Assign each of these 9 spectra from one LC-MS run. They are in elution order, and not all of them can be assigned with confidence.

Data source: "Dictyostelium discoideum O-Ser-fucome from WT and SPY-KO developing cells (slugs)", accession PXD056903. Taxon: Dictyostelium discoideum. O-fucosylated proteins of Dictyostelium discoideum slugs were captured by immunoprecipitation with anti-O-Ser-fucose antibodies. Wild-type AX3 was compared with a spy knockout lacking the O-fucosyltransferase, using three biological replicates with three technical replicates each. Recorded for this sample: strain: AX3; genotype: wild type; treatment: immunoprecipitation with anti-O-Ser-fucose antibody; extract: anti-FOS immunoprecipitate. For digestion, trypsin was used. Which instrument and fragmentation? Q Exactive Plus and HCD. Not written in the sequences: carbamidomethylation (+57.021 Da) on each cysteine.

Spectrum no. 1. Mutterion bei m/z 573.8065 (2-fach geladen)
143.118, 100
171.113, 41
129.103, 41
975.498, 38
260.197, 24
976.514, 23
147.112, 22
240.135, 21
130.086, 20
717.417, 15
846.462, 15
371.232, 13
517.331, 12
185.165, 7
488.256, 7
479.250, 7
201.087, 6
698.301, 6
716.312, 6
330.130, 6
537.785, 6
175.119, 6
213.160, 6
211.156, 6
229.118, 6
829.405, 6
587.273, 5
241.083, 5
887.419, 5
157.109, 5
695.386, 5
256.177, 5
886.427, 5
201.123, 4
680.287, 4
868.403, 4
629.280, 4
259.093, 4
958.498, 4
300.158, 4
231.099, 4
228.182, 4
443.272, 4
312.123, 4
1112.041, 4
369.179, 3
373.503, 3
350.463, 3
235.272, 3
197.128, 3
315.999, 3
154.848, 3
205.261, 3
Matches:
1. AVEEAEKEIK with an M+1 precursor, near certain
Mods: none; Source protein: V-type proton ATPase subunit G (atp6v1g, Q54Z13); Protein's organism: Dictyostelium discoideum; Precursor neutral mass: 1145.598 Da (M+1 peak)
Assignments: 143.118: a2+ | 171.113: b2+ | 129.103: y1-H2O+ | 975.498: y8+ | 260.197: y2+ | 147.112: y1+ | 130.086: y1-NH3+ | 717.417: y6+ | 846.462: y7+ | 371.232: y3-H2O+ | 517.331: y4+ | 488.256: y8++ | 479.250: y8-H2O++ | 201.087: int(EA) | 330.130: int(EEA) | 537.785: y9++ | 229.118: int(VE) | 241.083: int(EE-H2O) | 886.427: b8+ | 201.123: int(VE-CO) | 868.403: b8-H2O+ | 629.280: b6+ | 259.093: int(EE) | 300.158: b3+ | 231.099: int(EE-CO) | 312.123: int(EEA-H2O)

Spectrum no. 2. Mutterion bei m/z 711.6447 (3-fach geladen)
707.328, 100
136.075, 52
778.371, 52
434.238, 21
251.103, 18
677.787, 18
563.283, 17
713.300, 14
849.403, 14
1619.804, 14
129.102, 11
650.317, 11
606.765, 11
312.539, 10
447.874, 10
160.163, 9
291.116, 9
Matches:
1. YSGEMDKASEGGAAAGSETSAR with an M+1 precursor, very likely
Mods: none; Source protein: Actin-related protein 2/3 complex subunit 1 (arcA, O96622); Protein's organism: Dictyostelium discoideum; Precursor neutral mass: 2131.912 Da (M+1 peak)
Assignments: 707.328: y7+ | 136.075: immonium Y | 778.371: y8+ | 434.238: y4+ | 251.103: b2+ | 677.787: b14++ | 563.283: y5+ | 713.300: b15++ | 849.403: y9+ | 650.317: y6+

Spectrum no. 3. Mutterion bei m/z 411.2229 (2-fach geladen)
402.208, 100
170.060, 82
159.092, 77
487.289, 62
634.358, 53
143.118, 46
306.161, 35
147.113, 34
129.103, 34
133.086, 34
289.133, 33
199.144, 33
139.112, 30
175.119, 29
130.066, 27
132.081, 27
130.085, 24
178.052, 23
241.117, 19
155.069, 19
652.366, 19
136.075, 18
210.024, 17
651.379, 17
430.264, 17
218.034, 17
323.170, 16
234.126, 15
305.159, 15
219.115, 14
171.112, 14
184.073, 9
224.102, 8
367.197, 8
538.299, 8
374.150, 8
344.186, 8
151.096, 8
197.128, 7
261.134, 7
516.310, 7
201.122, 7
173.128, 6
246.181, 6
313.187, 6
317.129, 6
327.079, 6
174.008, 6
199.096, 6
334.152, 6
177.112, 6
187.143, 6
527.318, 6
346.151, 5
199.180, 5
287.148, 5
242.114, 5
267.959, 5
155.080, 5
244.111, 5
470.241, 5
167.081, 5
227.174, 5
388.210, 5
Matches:
1. WFGPSVK with an M+1 precursor, near certain
Mods: none; Source protein: Emp24/gp25L/p24 family protein (empC, Q769F7); Protein's organism: Dictyostelium discoideum; Precursor neutral mass: 820.431 Da (M+1 peak)
Assignments: 402.208: p-NH3++ | 159.092: immonium W | 487.289: y5+ | 634.358: y6+ | 306.161: a2+ | 147.113: y1+ | 129.103: y1-H2O+ | 130.085: y1-NH3+ | 430.264: y4+ | 224.102: int(GPS-H2O) | 246.181: y2+ | 334.152: b2+ | 242.114: int(GPS)

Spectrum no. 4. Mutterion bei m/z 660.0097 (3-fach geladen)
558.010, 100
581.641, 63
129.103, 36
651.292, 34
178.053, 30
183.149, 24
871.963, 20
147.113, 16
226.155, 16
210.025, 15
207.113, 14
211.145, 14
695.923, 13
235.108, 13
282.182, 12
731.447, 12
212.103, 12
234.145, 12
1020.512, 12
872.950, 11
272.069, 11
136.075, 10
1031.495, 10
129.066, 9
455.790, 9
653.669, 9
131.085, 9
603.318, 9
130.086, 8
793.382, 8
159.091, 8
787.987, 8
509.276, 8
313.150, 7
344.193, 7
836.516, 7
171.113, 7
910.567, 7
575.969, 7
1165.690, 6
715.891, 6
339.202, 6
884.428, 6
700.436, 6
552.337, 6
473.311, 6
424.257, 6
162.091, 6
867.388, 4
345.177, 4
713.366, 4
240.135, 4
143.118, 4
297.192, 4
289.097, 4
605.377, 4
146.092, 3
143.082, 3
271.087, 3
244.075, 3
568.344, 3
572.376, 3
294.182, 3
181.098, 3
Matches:
1. FSPNTPTIVSGSWDNKVK with an M+1 precursor, toss-up
Precursor neutral mass: 1977.007 Da (M+1 peak)
Assignments: 581.641: y16+++ | 129.103: y1-H2O+ | 871.963: y16++ | 147.113: y1+ | 207.113: a2+ | 235.108: b2+ | 1020.512: y9+ | 653.669: p-H2O+++ | 130.086: y1-NH3+ | 159.091: immonium W | 715.891: y13++

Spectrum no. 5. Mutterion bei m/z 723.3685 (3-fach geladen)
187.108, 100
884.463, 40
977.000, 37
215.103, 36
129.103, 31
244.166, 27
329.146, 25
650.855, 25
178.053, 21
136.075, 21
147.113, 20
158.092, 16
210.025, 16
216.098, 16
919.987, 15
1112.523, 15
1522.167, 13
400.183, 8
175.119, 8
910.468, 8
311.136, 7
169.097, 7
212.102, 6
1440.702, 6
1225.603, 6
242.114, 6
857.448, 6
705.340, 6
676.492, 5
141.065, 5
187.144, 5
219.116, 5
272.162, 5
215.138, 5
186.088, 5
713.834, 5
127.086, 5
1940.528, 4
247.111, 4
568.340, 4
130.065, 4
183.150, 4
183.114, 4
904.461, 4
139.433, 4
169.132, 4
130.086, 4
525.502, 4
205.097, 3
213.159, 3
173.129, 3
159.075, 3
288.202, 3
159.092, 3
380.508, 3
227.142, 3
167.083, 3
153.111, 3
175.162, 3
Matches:
1. DVNAGTAVTLLSDGNSEFTKK with an M+1 precursor, very likely
Mods: none; Source protein: Thioredoxin domain-containing protein (prdx5, Q54N76); Protein's organism: Dictyostelium discoideum; Precursor neutral mass: 2167.084 Da (M+1 peak)
Assignments: 187.108: a2+ | 884.463: y17++ | 977.000: y19++ | 215.103: b2+ | 129.103: y1-H2O+ | 329.146: b3+ | 147.113: y1+ | 158.092: int(NA-CO) | 919.987: y18++ | 1112.523: y10+ | 400.183: b4+ | 910.468: y8+ | 311.136: b3-H2O+ | 1225.603: y11+ | 141.065: int(GT-H2O) | 187.144: int(TL-CO) | 272.162: int(TAV) | 215.138: int(TL) | 186.088: int(NA) | 130.086: y1-NH3+ | 159.075: int(GT)

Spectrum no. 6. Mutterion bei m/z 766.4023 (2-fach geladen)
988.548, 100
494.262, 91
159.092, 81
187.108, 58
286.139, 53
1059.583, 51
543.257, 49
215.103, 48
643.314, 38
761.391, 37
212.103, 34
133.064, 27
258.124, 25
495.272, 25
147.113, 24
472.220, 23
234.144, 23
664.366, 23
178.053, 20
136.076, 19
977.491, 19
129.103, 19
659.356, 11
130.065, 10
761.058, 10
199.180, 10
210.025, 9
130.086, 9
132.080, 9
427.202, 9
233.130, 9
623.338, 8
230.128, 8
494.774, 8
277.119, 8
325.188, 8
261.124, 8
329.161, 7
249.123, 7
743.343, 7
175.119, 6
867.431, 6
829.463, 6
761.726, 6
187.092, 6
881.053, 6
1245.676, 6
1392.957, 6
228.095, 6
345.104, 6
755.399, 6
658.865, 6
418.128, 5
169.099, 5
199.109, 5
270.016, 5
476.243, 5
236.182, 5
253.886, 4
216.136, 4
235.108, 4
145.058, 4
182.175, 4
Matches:
1. DVAWAPNIGLPYSK with an M+1 precursor, near certain
Mods: none; Source protein: Protein SEC13 homolog (sec13, Q54DS8); Protein's organism: Dictyostelium discoideum; Precursor neutral mass: 1530.790 Da (M+1 peak)
Assignments: 988.548: y9+ | 494.262: y4+ | 159.092: immonium W | 187.108: a2+ | 286.139: b3+ | 1059.583: y10+ | 543.257: b5+ | 215.103: b2+ | 212.103: int(PN) | 258.124: int(AW) | 495.272: y9++ isotope | 147.113: y1+ | 472.220: b4+ | 234.144: y2+ | 664.366: y6+ | 136.076: immonium Y | 129.103: y1-H2O+ | 130.086: y1-NH3+ | 233.130: int(PY-CO) | 623.338: y11++ | 230.128: int(AW-CO) | 494.774: y9++ | 325.188: int(PNI) | 261.124: int(PY) | 329.161: int(AWA) | 867.431: b8+ | 1245.676: y11+ | 169.099: int(AP) | 476.243: y4-H2O+ | 216.136: y2-H2O+

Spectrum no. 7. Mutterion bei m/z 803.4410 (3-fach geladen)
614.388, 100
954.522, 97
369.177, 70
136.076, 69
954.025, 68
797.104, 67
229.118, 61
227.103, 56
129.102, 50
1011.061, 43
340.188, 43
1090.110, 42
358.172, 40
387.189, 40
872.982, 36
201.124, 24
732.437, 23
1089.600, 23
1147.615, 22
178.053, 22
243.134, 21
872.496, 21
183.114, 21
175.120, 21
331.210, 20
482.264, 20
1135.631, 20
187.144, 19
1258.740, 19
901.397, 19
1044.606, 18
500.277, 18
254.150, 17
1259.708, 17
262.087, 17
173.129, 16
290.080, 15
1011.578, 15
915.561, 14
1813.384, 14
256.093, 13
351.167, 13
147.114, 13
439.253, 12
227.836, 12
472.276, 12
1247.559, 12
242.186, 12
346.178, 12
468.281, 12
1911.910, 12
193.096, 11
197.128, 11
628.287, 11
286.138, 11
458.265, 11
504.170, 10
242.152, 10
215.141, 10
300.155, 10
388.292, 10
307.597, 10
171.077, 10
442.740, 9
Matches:
1. LDGTIYSIEGVTLETTVPELKK with an M+2 precursor, near certain
Mods: none; Source protein: Ubiquitin-like domain-containing protein (DDB_G0283971, Q54QA5); Protein's organism: Dictyostelium discoideum; Precursor neutral mass: 2407.301 Da (M+2 peak)
Assignments: 614.388: y5+ | 954.522: y17++ isotope | 369.177: b4-H2O+ | 136.076: immonium Y | 954.025: y17++ | 797.104: p-NH3+++ | 229.118: b2+ | 227.103: int(PE) | 129.102: y1-H2O+ | 340.188: int(PEL) | 1090.110: y20++ isotope | 387.189: b4+ | 201.124: a2+ | 1089.600: y20++ | 243.134: int(IE) | 872.496: y16++ | 482.264: b5-H2O+ | 187.144: int(TI-CO) | 1258.740: y11+ | 1044.606: y9+ | 500.277: b5+ | 915.561: y8+ | 147.114: y1+ | 472.276: a5+ | 242.186: int(LK) | 468.281: int(PELK) | 197.128: int(VP) | 286.138: b3+ | 215.141: int(TI) | 300.155: int(IEG) | 388.292: y3+

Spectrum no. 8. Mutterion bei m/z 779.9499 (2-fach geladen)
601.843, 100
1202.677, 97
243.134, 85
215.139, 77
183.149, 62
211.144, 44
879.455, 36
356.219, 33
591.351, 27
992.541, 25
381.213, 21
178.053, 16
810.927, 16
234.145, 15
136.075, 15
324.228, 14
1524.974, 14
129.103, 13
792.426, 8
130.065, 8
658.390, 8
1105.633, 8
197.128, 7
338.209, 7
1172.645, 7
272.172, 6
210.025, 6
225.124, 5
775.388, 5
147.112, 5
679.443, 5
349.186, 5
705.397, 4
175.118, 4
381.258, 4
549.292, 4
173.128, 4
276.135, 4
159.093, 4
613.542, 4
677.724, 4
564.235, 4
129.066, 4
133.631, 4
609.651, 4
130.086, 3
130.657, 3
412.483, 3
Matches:
1. EIIPLLSSNPLFSK with an M+1 precursor, near certain
Mods: none; Source protein: Uncharacterized protein (DDB_G0279039, Q54XC9); Protein's organism: Dictyostelium discoideum; Precursor neutral mass: 1557.885 Da (M+1 peak)
Assignments: 601.843: y11++ | 1202.677: y11+ | 243.134: b2+ | 215.139: a2+ | 183.149: int(IP-CO) | 211.144: int(IP) | 879.455: y8+ | 356.219: b3+ | 591.351: y5+ | 992.541: y9+ | 381.213: y3+ | 234.145: y2+ | 324.228: int(IIP) | 129.103: y1-H2O+ | 792.426: y7+ | 658.390: y12++ | 1105.633: y10+ | 338.209: b3-H2O+ | 225.124: b2-H2O+ | 147.112: y1+ | 679.443: b6+ | 705.397: y6+ | 130.086: y1-NH3+

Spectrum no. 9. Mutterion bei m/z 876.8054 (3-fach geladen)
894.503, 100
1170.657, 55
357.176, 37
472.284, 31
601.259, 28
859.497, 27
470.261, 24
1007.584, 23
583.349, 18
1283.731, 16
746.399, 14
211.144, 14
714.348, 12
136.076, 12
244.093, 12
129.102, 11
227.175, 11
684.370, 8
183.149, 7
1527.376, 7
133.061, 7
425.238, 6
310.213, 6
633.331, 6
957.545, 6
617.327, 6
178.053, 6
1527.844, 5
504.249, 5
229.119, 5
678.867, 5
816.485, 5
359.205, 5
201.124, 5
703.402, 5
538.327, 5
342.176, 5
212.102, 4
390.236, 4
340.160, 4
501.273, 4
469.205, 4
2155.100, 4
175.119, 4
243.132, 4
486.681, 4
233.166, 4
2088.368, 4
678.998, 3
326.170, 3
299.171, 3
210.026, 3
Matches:
1. LFSELLIKPYDPSTPLVLPNQEN with an M+1 precursor, toss-up
Precursor neutral mass: 2627.394 Da (M+1 peak)
Assignments: 601.259: y5+ | 714.348: y6+ | 136.076: immonium Y | 244.093: y2-H2O+ | 133.061: y1+ | 957.545: b17++ | 816.485: b7+ | 703.402: b6+ | 233.166: a2+